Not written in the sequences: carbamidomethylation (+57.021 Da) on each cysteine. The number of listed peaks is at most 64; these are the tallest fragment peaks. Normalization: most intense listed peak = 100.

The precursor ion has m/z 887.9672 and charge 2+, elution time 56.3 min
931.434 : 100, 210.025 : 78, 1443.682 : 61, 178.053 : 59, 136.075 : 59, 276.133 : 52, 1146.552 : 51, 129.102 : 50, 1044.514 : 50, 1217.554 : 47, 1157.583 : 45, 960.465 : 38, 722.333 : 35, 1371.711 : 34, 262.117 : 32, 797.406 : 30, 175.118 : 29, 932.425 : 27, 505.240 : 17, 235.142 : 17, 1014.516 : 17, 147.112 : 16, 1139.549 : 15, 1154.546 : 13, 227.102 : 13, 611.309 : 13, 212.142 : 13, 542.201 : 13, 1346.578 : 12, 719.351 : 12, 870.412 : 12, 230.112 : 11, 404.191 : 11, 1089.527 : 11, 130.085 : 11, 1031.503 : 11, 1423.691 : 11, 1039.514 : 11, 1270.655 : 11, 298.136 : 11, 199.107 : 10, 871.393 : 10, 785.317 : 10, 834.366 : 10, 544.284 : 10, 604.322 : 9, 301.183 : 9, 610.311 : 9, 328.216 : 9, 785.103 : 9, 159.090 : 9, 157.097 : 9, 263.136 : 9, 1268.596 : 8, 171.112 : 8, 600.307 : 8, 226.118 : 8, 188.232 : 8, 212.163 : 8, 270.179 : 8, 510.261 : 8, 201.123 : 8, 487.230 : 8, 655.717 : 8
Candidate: FQQTLILPDDVDKDK 99%
Modifications: none
Elemental formula: C79H127N19O27
Mass error: +2.8 ppm
Bond coverage: 11 of 14
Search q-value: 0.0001
Marked peaks: {"y1-H2O": 129.102, "y1-NH3": 130.085, "y1": 147.112, "b2": 276.133, "b3": 404.191, "b4-H2O": 487.230, "b4": 505.240, "int(PDDVD)": 542.201, "b5-H2O": 600.307, "y5": 604.322, "y6": 719.351, "y7": 834.366, "y8": 931.434, "y9": 1044.514, "b10-NH3": 1154.546, "y10": 1157.583, "b11": 1270.655, "y12": 1371.711}

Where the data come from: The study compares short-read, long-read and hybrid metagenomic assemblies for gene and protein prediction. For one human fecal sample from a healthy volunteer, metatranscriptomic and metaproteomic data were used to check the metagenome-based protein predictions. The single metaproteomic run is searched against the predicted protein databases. Sample details: organism: human gut metagenome; material: feces; clinical group: healthy; extract: protein fraction from sequential DNA/RNA/protein extraction, in-gel tryptic digest. The proteins had been digested by trypsin. Acquisition was done on Q Exactive HF.